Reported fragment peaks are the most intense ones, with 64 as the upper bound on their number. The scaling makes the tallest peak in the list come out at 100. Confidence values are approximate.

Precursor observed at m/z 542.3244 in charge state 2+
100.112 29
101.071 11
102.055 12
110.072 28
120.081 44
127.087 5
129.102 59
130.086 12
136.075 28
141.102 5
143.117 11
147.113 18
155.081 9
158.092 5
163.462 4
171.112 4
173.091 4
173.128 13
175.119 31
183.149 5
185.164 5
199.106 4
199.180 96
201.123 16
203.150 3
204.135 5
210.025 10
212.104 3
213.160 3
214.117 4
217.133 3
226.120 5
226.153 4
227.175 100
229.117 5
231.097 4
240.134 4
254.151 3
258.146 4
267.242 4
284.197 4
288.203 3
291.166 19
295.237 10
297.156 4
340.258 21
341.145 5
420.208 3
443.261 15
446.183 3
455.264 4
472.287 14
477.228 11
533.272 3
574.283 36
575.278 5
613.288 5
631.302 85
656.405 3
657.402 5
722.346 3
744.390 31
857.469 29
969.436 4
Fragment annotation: 147.113: y1 +K; 204.135: y2 +G; 291.166: y3 +S; 420.208: y4 +E; 477.228: y5 +G; 574.283: y6 +P; 631.302: y7 +G; 744.390: y8 +L; 857.469: y9 +L; 227.175: b2 +LL; 340.258: b3 +L; 129.102: y1-18; 130.086: y1-17; 613.288: y7-18; 199.180: a2; 127.087: internal GP-28; 143.117: internal LG-28; 155.081: internal GP; 171.112: internal LG; 212.104: internal GPG; 284.197: internal LLG; 341.145: internal GPGE; 102.055: imm(E)
Putative peptide: LLLLGPGESGK
Estimated confidence: 99%
Other candidates: none close
Modified residues: none
Formula: C49H86N12O15
Theoretical neutral mass: 1082.6336 Da
Precursor mass error: +0.6 ppm
Cleavages seen: 9 of 10
Protein match: Guanine nucleotide-binding protein subunit alpha (GNA15, A0A8D1UN39)
Protein positions: 45-55
Taxon: Sus scrofa
Order not fixed by the main ion series: none

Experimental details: The sample was taken from Sus scrofa domesticus. Recorded for this sample: strain: primary endometrial cells; material: extracellular vesicles from cell culture medium; medium: DMEM without fetal bovine serum. Proteolysis: trypsin. Run on Q Exactive.